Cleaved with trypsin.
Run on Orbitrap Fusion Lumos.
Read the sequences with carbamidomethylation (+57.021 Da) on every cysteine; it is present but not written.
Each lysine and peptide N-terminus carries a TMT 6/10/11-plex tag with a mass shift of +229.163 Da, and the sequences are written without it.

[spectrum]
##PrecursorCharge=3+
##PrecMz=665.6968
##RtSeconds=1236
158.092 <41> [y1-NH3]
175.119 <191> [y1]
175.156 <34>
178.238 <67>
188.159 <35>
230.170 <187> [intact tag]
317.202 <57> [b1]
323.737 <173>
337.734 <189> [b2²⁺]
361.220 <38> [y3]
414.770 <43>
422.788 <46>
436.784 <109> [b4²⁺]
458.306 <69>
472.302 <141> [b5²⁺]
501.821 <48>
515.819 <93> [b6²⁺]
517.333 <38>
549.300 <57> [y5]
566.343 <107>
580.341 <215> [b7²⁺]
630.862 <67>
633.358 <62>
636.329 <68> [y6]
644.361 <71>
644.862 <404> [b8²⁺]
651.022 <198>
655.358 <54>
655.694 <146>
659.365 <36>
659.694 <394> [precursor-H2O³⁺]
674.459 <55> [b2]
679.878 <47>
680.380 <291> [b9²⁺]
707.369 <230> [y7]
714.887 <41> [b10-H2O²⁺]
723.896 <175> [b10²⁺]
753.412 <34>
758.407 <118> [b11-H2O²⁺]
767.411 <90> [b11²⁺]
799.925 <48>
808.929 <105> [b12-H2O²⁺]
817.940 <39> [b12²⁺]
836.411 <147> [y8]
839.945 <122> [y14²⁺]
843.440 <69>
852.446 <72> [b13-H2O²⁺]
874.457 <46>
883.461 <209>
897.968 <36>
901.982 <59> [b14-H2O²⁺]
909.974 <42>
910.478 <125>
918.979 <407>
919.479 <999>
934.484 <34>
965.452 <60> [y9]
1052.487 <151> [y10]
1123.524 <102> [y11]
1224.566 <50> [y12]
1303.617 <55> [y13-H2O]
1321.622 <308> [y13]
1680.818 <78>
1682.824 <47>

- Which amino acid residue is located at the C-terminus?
  That is arginine (R).

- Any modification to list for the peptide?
  No modification to report.

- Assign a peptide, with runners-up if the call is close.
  {"SKPTASEEASSTSVR": "99%"}

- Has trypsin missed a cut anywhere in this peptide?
  No missed cleavages.

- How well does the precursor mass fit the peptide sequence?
  0.0 ppm, based on a calculated m/z of 665.6968.